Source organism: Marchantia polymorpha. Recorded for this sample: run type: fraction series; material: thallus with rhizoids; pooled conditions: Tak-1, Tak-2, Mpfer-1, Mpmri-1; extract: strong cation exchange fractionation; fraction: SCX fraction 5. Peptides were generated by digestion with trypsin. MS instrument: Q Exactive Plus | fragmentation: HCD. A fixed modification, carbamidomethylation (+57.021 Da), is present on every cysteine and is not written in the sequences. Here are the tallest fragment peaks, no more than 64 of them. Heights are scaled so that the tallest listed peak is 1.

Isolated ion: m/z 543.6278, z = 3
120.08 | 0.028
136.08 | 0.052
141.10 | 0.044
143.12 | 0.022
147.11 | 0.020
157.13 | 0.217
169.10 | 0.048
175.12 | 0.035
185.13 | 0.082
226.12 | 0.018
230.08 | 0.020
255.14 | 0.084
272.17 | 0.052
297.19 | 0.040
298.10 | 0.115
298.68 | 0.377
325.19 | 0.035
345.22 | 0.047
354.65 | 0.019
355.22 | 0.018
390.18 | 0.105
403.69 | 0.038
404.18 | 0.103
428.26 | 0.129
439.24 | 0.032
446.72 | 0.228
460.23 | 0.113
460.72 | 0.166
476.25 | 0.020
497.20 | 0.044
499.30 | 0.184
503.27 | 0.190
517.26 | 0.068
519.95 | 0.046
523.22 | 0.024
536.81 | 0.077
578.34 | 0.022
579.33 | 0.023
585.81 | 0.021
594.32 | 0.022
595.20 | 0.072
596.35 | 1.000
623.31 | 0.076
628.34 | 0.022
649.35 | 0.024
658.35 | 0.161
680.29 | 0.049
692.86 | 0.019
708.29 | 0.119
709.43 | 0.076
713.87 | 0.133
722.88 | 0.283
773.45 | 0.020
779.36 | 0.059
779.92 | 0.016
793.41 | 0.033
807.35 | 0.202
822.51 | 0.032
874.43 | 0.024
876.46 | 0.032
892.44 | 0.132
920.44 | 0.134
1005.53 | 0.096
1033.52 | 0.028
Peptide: ALEGADIVIIPAGVPR plus a calcium ion in place of two protons (+37.947 Da), site not determined (toss-up); else ALEGADLVIIPAGVPR with a calcium ion in place of two protons (+37.947 Da) (unlocalised) (toss-up)
The I/L forms fit the peaks equally well.
Precursor neutral mass: 1627.862 Da
Fragment matches (best match):
  141.10 internal PA-CO
  157.13 a2
  169.10 internal PA
  175.12 y1
  185.13 b2
  226.12 internal PAG
  255.14 y2-NH3
  272.17 y2
  298.68 y6 2+
  325.19 internal PAGV
  355.22 y7 2+
  428.26 y4
  439.24 y13 3+
  499.30 y5
  519.95 y15 3+
  579.33 y6-NH3
  585.81 y11-NH3 2+
  594.32 y11 2+
  595.20 b6
  596.35 y6
  649.35 y13-H2O 2+
  658.35 y13 2+
  680.29 a7
  708.29 b7
  709.43 y7
  713.87 y14-H2O 2+
  722.88 y14 2+
  779.36 a8
  807.35 b8
  822.51 y8
  892.44 a9
  920.44 b9
  1005.53 a10
  1033.52 b10